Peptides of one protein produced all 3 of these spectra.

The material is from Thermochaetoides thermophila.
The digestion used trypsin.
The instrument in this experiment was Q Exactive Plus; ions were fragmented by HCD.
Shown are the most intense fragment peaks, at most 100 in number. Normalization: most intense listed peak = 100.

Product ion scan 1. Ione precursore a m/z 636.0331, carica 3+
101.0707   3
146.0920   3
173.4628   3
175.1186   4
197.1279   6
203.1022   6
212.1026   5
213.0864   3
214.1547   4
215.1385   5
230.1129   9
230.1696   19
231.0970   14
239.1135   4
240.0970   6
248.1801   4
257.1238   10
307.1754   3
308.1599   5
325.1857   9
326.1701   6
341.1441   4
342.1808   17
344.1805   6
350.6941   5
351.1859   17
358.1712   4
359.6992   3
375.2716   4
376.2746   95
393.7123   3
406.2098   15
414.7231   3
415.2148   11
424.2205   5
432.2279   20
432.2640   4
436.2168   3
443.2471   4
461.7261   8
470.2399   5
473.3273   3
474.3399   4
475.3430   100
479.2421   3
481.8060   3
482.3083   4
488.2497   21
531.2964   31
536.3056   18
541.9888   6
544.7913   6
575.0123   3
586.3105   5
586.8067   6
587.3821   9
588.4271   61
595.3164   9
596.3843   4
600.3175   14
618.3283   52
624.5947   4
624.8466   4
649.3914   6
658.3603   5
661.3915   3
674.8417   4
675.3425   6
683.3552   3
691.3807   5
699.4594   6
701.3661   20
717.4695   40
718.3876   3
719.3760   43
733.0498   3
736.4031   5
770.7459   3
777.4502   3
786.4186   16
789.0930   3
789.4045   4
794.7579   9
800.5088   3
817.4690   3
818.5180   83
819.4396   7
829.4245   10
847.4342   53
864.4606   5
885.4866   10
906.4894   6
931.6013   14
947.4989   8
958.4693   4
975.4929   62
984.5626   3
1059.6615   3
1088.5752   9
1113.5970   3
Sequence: (tmt)-SDVSTQQITELVK(tmt) (prob. 0.99)
Annotation: 475.3430 is y_2, 376.2746 is y_1, 818.5180 is y_5, 975.4929 is b_7, 588.4271 is y_3, 847.4342 is b_6, 618.3283 is b_4, 719.3760 is b_5, 717.4695 is y_4, 531.2964 is b_3, 701.3661 is b_5-H2O, 432.2279 is b_2, 230.1696 is cleaved tag, 600.3175 is b_4-H2O, 931.6013 is y_6, 231.0970 is int. TE, 829.4245 is b_6-H2O, 257.1238 is int. QQ, 230.1129 is int. TQ, 1088.5752 is b_8, 947.4989 is a_7, 819.4396 is a_6, 197.1279 is int. IT-H2O, 344.1805 is int. ITE, 699.4594 is y_4-H2O, 203.1022 is int. TE-CO, 326.1701 is int. ITE-H2O, 691.3807 is a_5, 215.1385 is int. IT, 212.1026 is int. TQ-H2O, 443.2471 is int. TELV, 358.1712 is int. TQQ, 958.4693 is b_7-NH3, 213.0864 is int. TE-H2O, 101.0707 is immonium Q, 1059.6615 is y_7, 800.5088 is y_5-H2O

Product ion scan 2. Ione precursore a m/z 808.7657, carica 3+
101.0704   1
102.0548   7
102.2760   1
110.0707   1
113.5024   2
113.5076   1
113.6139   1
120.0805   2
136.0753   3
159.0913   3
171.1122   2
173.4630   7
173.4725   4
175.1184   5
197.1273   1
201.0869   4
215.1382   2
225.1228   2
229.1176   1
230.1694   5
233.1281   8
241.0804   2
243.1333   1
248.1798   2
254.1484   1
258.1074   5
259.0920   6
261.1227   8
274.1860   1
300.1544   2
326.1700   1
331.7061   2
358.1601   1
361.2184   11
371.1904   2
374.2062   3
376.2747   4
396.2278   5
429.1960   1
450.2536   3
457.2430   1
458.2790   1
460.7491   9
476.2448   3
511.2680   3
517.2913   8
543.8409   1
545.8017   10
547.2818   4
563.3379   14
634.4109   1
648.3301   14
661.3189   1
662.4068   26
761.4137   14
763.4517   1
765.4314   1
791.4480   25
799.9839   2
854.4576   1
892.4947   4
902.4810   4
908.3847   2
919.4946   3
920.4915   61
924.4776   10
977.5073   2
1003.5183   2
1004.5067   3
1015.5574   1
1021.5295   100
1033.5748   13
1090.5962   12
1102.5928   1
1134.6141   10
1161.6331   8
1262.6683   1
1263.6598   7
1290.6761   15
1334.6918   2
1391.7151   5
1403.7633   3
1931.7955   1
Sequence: (tmt)-GYLVEELGAELPYITADSVR (prob. 0.99)
Annotation: 1021.5295 is y_9, 920.4915 is b_6, 662.4068 is b_4, 791.4480 is b_5, 1290.6761 is b_10, 563.3379 is b_3, 761.4137 is y_7, 648.3301 is y_6, 1033.5748 is b_7, 1090.5962 is b_8, 361.2184 is y_3, 1134.6141 is y_10, 924.4776 is y_8, 233.1281 is int. PY-CO, 261.1227 is int. PY, 1161.6331 is b_9, 102.0548 is immonium E, 1263.6598 is y_11, 259.0920 is int. EE, 175.1184 is y_1, 230.1694 is cleaved tag, 1391.7151 is y_13, 258.1074 is int. GAE, 892.4947 is a_6, 547.2818 is y_5, 201.0869 is int. AE, 902.4810 is b_6-H2O, 450.2536 is b_2, 511.2680 is y_9(2+), 374.2062 is int. LPY, 1403.7633 is b_11, 136.0753 is immonium Y, 476.2448 is y_4, 1004.5067 is y_9-NH3, 371.1904 is int. ELGA, 241.0804 is int. EE-H2O, 1334.6918 is y_12, 215.1382 is int. IT, 171.1122 is int. LG, 1003.5183 is y_9-H2O, 300.1544 is int. ELG, 225.1228 is int. EL-H2O, 243.1333 is int. EL, 763.4517 is a_5, 229.1176 is int. VE, 1015.5574 is b_7-H2O, 661.3189 is int. PYITAD, 274.1860 is y_2, 197.1273 is int. IT-H2O, 634.4109 is a_4, 358.1601 is int. VEE, 429.1960 is int. EELG

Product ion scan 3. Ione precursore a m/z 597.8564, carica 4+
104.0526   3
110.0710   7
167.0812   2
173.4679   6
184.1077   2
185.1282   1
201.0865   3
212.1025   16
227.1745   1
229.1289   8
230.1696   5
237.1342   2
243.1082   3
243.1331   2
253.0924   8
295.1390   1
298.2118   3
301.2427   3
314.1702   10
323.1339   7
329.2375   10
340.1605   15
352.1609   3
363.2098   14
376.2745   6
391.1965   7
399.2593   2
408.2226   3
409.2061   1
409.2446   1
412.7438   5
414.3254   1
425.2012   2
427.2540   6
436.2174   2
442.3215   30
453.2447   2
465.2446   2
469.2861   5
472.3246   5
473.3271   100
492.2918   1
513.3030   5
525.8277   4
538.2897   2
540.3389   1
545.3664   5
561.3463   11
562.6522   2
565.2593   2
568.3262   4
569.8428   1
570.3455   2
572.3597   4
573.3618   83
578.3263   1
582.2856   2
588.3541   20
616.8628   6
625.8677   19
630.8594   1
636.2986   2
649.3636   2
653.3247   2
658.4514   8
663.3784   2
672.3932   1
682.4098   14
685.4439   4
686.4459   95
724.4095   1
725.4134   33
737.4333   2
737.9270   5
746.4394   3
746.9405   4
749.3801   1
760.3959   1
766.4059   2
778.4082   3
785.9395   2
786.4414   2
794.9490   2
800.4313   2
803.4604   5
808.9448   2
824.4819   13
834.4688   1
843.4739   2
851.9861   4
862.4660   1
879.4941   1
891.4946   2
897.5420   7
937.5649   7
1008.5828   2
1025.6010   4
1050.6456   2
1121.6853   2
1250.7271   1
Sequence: (tmt)-VIMLPNQLEALLVHDPK(tmt) (prob. 0.99)
Annotation: 473.3271 is y_2, 686.4459 is b_4, 573.3618 is b_3, 725.4134 is y_4, 442.3215 is b_2, 588.3541 is y_3, 625.8677 is y_9(2+), 212.1025 is int. PN, 340.1605 is int. PNQ, 363.2098 is y_4(2+), 682.4098 is y_10(2+), 824.4819 is y_5, 561.3463 is y_8(2+), 314.1702 is int. LEA, 329.2375 is b_1, 658.4514 is a_4, 253.0924 is int. HD, 897.5420 is b_6, 937.5649 is y_6, 110.0710 is immonium H, 427.2540 is int. LEAL, 376.2745 is y_1, 616.8628 is y_9-H2O(2+), 412.7438 is y_5(2+), 230.1696 is cleaved tag, 803.4604 is y_12(2+), 737.9270 is y_11-NH3(2+), 469.2861 is y_6(2+), 545.3664 is a_3, 525.8277 is y_7(2+), 1025.6010 is b_7, 851.9861 is y_13(2+), 568.3262 is y_13(3+), 746.9405 is y_11(2+) isotope, 746.4394 is y_11(2+), 301.2427 is a_1, 352.1609 is int. VHD, 201.0865 is int. EA, 298.2118 is int. ALL, 104.0526 is immonium M, 243.1082 is int. NQ, 1050.6456 is y_7, 237.1342 is int. VH, 453.2447 is int. LPNQ, 570.3455 is y_3-H2O, 184.1077 is int. PN-CO, 653.3247 is int. PNQLEA, 243.1331 is int. LE, 794.9490 is y_12-NH3(2+), 1121.6853 is y_8, 843.4739 is y_13-NH3(2+), 737.4333 is y_11-H2O(2+), 465.2446 is int. LVHD, 582.2856 is int. PNQLE, 185.1282 is int. AL, 1250.7271 is y_9, 414.3254 is a_2, 227.1745 is int. LL

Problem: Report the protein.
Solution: Ubiquitin carboxyl-terminal hydrolase-like protein (CTHT_0026420, G0S6J3, Chaetomium thermophilum).